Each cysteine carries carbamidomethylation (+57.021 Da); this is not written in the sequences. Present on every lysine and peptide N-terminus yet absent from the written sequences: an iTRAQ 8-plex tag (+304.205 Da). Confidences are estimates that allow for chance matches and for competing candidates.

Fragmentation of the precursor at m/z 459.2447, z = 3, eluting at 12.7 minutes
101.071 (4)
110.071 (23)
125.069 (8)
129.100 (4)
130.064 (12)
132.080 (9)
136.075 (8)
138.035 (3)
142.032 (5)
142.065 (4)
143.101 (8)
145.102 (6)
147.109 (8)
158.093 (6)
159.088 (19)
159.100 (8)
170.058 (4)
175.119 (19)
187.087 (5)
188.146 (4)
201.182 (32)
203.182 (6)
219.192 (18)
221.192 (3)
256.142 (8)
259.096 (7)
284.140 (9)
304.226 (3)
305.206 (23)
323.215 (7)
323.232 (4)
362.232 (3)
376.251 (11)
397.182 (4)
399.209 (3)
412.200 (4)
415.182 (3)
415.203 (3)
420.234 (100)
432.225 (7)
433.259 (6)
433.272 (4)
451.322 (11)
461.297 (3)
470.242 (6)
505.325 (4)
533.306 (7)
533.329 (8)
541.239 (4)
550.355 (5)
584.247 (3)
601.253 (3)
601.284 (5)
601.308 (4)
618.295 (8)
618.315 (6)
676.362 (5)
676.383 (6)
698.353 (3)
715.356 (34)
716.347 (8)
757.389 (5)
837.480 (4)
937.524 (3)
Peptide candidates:
1. AGWGVMASHR	0.99
Mods: only the fixed ones; Calculated monoisotopic mass: 1374.7133 Da; Precursor error: -0.8 ppm; Matched intensity: 16%; Residues whose order the peaks leave open: S8-H9
Explained peaks:
| m/z | ion |
|---|---|
| 175.12 | y1 |
| 399.21 | y3 |
| 470.24 | y4 |
| 601.28 | y5 |
| 757.39 | y7 |
| 376.25 | b1 |
| 433.27 | b2 |
| 676.36 | b4 |
| 601.31 | b9 2+ |
| 158.09 | y1-NH3 |
| 110.07 | immonium H |

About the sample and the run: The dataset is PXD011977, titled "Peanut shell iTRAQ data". Sample species: Arachis hypogaea. Digestion: trypsin. MS/MS acquired on TripleTOF 5600.